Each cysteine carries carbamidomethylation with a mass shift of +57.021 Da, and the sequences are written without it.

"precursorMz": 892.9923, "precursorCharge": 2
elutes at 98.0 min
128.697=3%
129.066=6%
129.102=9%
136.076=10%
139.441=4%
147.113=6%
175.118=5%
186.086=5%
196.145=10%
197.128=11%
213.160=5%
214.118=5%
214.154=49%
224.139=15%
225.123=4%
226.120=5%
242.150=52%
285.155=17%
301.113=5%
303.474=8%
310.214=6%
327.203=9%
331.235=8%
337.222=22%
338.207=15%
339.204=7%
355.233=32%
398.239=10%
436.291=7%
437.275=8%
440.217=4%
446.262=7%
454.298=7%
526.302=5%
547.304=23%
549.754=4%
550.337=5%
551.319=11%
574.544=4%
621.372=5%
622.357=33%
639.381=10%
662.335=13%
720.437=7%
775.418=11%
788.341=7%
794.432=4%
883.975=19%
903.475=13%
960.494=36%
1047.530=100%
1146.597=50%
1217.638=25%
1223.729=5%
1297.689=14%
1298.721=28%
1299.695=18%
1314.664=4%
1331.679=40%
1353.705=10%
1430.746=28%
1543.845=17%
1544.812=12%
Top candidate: QIIVNAVSGGAIDTDALK
Probability: 99%
PTMs: none
Formula: C77H133N21O27
Monoisotopic mass: 1783.9680 Da
Precursor error: +1.2 ppm
Backbone bonds with an ion: 14 of 17
Protein's organism: Bacillus atrophaeus
Precursor neutral mass: 1783.970 Da
Order not fixed by the main ion series: Q1-I2, G10-A11, A16-L17
Marked peaks:
128.697=3% <?>
129.066=6% <internal-GA>
129.102=9% <y1-H2O>
136.076=10% <?>
139.441=4% <?>
147.113=6% <y1>
175.118=5% <?>
186.086=5% <internal-NA>
196.145=10% <?>
197.128=11% <?>
213.160=5% <internal-IV>
214.118=5% <internal-VN>
214.154=49% <a2>
224.139=15% <b2-H2O>
225.123=4% <b2-NH3>
226.120=5% <?>
242.150=52% <b2>
285.155=17% <internal-VNA>
301.113=5% <?>
303.474=8% <?>
310.214=6% <?>
327.203=9% <internal-IVN>
331.235=8% <y3>
337.222=22% <b3-H2O>
338.207=15% <b3-NH3>
339.204=7% <?>
355.233=32% <b3>
398.239=10% <internal-IVNA>
436.291=7% <b4-H2O>
437.275=8% <b4-NH3>
440.217=4% <?>
446.262=7% <y4>
454.298=7% <b4>
526.302=5% <?>
547.304=23% <y5>
549.754=4% <?>
550.337=5% <b5-H2O>
551.319=11% <b5-NH3>
574.544=4% <?>
621.372=5% <b6-H2O>
622.357=33% <b6-NH3>
639.381=10% <b6>
662.335=13% <y6>
720.437=7% <b7-H2O>
775.418=11% <y7>
788.341=7% <?>
794.432=4% <?>
883.975=19% <p-H2O++>
903.475=13% <y9>
960.494=36% <y10>
1047.530=100% <y11>
1146.597=50% <y12>
1217.638=25% <y13>
1223.729=5% <?>
1297.689=14% <?>
1298.721=28% <?>
1299.695=18% <?>
1314.664=4% <y14-NH3>
1331.679=40% <y14>
1353.705=10% <?>
1430.746=28% <y15>
1543.845=17% <y16>
1544.812=12% <?>

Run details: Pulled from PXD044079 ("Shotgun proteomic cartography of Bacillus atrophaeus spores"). The sample was obtained from Bacillus atrophaeus ATCC 9372. The peptides result from digestion with trypsin. Measurements were performed with Q Exactive HF as the instrument.